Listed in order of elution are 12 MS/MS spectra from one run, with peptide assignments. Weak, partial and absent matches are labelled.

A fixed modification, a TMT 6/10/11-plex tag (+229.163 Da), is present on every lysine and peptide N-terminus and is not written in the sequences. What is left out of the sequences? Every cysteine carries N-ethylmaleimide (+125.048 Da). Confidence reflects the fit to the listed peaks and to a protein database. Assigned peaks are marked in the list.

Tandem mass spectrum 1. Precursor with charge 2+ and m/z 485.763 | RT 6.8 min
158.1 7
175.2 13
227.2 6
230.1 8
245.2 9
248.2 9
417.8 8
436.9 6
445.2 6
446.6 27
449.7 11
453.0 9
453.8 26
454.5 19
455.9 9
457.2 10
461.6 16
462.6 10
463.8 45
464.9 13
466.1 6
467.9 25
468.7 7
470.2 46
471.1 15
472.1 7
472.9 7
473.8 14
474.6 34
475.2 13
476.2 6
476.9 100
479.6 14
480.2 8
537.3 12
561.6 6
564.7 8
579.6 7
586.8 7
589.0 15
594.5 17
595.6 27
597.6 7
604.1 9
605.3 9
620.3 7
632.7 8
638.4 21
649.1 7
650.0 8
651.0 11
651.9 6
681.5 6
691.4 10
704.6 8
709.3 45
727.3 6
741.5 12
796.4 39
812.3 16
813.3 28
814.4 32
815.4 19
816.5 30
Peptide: none found

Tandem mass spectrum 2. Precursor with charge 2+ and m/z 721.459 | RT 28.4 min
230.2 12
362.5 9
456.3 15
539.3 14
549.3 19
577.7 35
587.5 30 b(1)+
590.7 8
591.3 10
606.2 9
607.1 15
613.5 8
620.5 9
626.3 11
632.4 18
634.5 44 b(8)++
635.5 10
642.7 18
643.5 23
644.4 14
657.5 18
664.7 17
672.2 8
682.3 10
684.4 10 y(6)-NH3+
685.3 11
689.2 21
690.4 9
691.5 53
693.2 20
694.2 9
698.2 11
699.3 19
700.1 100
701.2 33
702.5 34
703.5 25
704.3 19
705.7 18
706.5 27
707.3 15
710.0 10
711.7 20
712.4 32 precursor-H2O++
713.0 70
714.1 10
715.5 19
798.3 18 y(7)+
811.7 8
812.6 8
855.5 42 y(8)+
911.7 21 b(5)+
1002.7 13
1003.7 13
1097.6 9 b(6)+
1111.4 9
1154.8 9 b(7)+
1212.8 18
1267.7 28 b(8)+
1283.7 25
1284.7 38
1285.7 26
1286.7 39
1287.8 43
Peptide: KGPAVWGLR (98%)
Formula: C62[13C]8H114N16[15N]2O14
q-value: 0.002

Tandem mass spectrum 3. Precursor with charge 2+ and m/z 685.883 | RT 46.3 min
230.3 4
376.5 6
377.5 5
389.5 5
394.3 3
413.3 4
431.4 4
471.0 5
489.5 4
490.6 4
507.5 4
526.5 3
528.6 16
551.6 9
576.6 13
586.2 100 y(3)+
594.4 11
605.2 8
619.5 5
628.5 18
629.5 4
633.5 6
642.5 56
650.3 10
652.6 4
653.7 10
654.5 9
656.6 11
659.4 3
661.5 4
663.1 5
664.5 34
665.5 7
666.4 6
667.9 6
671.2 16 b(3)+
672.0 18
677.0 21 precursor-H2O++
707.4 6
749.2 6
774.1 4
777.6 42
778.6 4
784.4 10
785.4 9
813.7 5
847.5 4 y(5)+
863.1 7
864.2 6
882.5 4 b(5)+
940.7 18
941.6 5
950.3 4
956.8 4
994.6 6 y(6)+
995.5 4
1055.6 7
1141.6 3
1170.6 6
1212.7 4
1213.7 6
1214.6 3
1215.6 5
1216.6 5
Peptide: FM(ox)M(ox)NPIK (40%)

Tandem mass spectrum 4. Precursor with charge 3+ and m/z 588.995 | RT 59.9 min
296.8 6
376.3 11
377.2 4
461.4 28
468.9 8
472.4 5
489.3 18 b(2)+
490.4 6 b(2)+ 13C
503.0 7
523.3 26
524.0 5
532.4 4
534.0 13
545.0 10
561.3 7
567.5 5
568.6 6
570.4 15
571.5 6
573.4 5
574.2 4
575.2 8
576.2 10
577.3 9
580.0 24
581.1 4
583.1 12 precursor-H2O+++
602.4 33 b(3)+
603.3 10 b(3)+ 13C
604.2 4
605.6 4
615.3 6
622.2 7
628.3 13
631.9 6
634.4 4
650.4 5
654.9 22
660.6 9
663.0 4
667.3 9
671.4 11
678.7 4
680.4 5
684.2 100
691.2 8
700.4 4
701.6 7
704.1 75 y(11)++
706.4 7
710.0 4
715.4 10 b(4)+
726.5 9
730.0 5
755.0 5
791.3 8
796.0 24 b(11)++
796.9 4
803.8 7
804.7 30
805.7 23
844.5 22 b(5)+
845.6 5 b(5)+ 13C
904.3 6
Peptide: QMLLELSENFRR (85%)
Formula: C74[13C]4H130N21[15N]O22S
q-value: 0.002

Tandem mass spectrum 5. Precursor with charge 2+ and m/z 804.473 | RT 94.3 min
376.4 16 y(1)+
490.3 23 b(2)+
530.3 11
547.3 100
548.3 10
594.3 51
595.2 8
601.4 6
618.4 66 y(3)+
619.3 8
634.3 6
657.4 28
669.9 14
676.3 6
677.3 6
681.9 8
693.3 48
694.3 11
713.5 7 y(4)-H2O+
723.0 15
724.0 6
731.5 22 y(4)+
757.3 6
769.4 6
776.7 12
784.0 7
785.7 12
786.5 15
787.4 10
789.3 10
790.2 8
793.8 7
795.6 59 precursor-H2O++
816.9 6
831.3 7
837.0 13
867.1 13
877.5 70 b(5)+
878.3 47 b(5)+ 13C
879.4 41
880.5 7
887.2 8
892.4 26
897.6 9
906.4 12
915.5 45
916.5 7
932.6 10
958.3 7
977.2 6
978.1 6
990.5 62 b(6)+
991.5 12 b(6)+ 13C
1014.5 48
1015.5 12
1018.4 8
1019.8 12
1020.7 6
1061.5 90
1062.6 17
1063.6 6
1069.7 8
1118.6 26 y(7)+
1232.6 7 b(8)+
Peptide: LFEEEIELK (40%)

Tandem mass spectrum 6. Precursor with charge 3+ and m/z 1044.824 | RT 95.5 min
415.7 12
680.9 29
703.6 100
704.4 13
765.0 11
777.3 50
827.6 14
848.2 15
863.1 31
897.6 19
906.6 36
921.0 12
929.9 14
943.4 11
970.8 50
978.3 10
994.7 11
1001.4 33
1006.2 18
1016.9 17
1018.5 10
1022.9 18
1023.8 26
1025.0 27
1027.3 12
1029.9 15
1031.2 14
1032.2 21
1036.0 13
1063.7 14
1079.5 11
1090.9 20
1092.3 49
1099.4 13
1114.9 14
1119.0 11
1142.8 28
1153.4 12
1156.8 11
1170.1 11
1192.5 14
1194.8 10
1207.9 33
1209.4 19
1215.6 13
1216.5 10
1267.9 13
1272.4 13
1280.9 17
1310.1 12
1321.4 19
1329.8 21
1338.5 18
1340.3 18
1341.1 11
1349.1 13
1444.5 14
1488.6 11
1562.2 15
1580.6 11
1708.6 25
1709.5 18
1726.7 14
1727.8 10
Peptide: no reliable match

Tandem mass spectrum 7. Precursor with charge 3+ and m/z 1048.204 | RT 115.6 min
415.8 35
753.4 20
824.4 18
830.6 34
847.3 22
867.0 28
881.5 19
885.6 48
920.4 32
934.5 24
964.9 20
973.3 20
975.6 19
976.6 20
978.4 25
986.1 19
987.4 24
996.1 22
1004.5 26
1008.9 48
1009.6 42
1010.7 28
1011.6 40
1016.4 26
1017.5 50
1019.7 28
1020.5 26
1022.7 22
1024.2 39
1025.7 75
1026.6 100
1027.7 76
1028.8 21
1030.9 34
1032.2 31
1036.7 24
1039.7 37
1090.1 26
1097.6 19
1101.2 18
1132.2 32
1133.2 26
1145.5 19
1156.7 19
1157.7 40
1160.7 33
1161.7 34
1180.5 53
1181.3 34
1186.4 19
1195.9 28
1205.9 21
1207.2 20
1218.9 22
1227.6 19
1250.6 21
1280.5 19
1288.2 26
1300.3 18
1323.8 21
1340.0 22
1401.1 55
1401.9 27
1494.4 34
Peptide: not identified

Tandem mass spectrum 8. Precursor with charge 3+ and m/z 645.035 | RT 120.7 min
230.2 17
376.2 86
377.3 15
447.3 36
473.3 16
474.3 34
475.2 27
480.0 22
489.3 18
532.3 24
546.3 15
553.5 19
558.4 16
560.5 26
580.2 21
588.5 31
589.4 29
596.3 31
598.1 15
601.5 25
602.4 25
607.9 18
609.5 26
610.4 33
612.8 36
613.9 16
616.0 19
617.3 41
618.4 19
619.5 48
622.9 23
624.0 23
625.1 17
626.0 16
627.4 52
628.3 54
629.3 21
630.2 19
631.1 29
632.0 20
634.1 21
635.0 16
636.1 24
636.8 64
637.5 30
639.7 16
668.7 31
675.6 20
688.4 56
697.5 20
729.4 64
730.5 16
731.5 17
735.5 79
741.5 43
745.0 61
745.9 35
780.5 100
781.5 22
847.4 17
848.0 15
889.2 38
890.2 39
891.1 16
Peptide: no peptide assigned

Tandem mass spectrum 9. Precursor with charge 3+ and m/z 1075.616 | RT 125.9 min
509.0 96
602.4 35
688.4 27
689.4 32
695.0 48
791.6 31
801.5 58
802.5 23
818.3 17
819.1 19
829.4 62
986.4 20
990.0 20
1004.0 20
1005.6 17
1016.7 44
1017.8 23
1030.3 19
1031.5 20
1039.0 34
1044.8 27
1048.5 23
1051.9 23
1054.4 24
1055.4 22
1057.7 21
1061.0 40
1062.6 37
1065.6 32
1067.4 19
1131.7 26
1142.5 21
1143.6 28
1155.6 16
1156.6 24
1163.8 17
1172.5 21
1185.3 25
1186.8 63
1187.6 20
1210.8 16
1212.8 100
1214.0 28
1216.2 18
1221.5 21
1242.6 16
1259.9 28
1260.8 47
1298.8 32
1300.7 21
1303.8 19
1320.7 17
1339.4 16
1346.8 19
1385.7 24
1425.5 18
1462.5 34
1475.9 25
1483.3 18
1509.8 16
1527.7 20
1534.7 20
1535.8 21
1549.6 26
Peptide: not identified

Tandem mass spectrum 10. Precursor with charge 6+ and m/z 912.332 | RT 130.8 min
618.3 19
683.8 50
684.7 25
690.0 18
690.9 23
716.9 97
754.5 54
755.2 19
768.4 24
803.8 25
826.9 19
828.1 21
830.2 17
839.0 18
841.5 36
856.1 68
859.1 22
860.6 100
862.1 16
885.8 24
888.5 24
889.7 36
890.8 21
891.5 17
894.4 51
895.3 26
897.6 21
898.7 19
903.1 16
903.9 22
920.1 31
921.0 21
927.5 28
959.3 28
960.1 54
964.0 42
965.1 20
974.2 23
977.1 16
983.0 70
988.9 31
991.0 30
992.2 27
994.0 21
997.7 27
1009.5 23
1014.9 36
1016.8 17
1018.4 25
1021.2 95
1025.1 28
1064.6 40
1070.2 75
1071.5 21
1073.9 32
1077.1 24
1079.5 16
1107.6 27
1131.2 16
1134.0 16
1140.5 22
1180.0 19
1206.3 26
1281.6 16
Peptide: not identified

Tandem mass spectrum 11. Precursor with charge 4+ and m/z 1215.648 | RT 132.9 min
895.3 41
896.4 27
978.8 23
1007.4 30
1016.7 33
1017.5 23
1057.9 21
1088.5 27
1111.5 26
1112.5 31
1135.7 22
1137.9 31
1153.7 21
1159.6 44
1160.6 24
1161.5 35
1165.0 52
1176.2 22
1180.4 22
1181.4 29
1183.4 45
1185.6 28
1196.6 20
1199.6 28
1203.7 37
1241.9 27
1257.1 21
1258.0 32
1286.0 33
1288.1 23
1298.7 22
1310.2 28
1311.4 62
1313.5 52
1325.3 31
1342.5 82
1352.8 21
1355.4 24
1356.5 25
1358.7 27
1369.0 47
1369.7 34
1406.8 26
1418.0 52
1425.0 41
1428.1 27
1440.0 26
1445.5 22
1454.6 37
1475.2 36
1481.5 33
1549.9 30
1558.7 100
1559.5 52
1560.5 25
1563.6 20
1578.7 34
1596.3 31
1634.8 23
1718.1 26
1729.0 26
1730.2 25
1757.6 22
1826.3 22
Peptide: unassigned

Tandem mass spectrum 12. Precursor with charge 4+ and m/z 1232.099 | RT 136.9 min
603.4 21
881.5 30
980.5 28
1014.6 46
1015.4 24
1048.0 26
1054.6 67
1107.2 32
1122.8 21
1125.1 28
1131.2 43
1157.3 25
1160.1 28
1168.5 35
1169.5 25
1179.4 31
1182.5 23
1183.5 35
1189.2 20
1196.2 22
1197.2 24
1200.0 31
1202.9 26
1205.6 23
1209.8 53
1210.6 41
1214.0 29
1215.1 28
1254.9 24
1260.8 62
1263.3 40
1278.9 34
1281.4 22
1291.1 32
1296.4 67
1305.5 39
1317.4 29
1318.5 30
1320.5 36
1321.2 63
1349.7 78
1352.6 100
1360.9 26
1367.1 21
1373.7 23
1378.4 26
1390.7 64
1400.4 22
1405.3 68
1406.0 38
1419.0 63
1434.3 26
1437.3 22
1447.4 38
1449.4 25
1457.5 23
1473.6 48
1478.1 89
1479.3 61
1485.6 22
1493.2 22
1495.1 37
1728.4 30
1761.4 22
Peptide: no confident match

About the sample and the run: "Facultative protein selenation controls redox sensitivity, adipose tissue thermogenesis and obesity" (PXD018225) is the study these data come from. Sample source (organism): Mus musculus. Protease for the digest: trypsin. Spectra were acquired by CID fragmentation; the instrument was LTQ Orbitrap Velos. Fragment tolerance: 0.5 m/z.